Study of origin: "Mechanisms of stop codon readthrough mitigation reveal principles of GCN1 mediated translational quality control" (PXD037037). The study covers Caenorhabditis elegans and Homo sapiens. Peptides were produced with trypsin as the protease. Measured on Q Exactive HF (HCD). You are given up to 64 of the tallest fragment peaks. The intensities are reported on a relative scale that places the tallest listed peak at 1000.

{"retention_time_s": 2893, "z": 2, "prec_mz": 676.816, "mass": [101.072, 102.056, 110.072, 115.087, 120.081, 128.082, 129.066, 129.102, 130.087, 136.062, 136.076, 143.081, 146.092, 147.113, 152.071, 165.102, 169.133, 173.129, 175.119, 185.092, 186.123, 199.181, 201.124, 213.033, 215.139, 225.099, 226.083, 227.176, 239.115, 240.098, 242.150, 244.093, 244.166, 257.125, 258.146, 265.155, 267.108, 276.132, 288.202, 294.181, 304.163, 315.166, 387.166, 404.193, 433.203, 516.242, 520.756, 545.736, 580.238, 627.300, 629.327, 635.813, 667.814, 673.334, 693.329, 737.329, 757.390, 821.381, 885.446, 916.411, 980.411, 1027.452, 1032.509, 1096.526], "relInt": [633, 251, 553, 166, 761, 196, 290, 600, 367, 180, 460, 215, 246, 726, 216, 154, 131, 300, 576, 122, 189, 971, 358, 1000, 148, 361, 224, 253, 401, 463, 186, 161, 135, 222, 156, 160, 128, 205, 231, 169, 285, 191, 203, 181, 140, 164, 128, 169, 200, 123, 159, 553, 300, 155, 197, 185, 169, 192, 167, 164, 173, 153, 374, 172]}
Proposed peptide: QQFQQIM[Oxidation]EER
ID confidence: confident, 99%
Modified residues: oxidation on M7; Explained intensity: 34%; Precursor neutral mass: 1351.617 Da
Annotation: 101.072 a1+, 102.056 imm E, 120.081 imm F, 175.119 y1+, 239.115 b2-H2O+, 240.098 b2-NH3+, 257.125 b2+, 304.163 y2+, 387.166 b3-NH3+, 404.193 b3+, 433.203 y3+, 516.242 y4-CH4SO+, 580.238 y4+, 629.327 y5-CH4SO+, 667.814 precursor-H2O++, 693.329 y5+, 757.390 y6-CH4SO+, 821.381 y6+, 885.446 y7-CH4SO+, 1032.509 y8-CH4SO+, 1096.526 y8+